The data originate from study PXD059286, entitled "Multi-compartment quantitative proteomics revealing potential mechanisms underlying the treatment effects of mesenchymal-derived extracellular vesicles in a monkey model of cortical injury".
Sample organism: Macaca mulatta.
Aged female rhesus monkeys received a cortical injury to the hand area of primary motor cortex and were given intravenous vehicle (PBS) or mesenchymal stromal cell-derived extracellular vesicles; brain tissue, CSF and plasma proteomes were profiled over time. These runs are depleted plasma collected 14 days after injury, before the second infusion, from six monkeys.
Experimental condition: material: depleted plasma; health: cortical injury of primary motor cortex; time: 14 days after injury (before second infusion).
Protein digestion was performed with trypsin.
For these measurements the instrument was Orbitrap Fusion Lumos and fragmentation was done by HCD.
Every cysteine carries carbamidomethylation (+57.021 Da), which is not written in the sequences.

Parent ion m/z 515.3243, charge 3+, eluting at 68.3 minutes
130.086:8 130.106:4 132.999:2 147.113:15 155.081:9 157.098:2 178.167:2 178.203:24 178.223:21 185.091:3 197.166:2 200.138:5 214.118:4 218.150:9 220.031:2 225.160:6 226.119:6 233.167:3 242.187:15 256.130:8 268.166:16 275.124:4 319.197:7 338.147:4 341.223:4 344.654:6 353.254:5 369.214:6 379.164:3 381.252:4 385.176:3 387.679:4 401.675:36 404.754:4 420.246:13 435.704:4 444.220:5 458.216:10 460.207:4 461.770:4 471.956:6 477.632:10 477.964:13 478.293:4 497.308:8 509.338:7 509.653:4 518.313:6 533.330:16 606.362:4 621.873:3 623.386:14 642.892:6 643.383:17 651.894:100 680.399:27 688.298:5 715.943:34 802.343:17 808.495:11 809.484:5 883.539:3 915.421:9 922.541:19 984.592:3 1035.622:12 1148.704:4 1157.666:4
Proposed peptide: LKGPLLNKFLTTAK 0.99
Modified residues: none
Chemical formula: C73H126N18O18
Mass error: +0.9 ppm
Explained intensity: 61%
Precursor neutral mass: 1542.951 Da
Peak identities:
m/z 130.086: y1-NH3
m/z 147.113: y1
m/z 155.081: internal GP
m/z 200.138: y2-H2O
m/z 218.150: y2
m/z 225.160: b2-NH3
m/z 242.187: b2
m/z 268.166: internal GPL
m/z 319.197: y3
m/z 381.252: internal GPLL
m/z 404.754: y7++
m/z 420.246: y4
m/z 461.770: y8++
m/z 477.632: y13+++
m/z 477.964: y13+++ 13C
m/z 509.653: p-NH3+++
m/z 518.313: y9++
m/z 533.330: y5
m/z 623.386: y11++
m/z 642.892: y12-H2O++
m/z 643.383: y12-NH3++
m/z 651.894: y12++
m/z 680.399: y6
m/z 715.943: y13++
m/z 808.495: y7
m/z 922.541: y8
m/z 1035.622: y9
m/z 1148.704: y10